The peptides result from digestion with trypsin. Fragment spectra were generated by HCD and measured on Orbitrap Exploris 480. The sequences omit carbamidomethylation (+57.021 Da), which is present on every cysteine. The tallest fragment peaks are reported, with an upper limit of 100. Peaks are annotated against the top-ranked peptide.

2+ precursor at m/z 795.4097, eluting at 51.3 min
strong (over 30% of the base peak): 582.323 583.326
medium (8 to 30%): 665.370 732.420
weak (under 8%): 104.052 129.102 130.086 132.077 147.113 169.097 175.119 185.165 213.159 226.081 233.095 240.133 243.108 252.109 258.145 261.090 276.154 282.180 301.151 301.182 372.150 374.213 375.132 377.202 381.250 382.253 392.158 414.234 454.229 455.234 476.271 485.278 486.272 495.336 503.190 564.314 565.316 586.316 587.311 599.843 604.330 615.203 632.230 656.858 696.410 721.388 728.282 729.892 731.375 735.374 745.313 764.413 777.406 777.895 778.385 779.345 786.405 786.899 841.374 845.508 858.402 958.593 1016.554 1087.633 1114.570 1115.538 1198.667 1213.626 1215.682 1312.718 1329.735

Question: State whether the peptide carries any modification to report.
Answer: Negative.

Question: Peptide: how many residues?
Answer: Number of residues: 13.

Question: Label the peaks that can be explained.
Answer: 732.42 = y(6) | 665.37 = y(11)++ | 786.90 = precursor-NH3++ | 958.59 = y(8) | 377.20 = y(3) | 147.11 = y(1) | 845.51 = y(7) | 1087.63 = y(9) | 261.09 = b(2) | 129.10 = y(1)-H2O | 604.33 = y(5) | 276.15 = y(2) | 233.10 = a(2) | 104.05 = M immonium | 632.23 = b(5) | 729.89 = y(12)++ | 745.31 = b(6) | 375.13 = b(3) | 503.19 = b(4) | 786.41 = precursor-H2O++ | 476.27 = y(4) | 1213.63 = b(10) | 258.15 = y(2)-H2O | 1329.74 = y(11) | 130.09 = y(1)-NH3 | 372.15 = int(ENQ) | 858.40 = b(7) | 1215.68 = y(10) | 586.32 = y(5)-H2O | 656.86 = y(11)-NH3++ | 1198.67 = y(10)-NH3 | 615.20 = b(5)-NH3 | 841.37 = b(7)-NH3 | 1312.72 = y(11)-NH3

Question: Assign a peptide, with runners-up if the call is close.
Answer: MENQELIKQVTEK (very strong)

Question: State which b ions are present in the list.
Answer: b2, b3, b4, b5, b6, b7 and b10.

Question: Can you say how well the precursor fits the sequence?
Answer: Expected m/z 795.4138; deviation -5.2 ppm.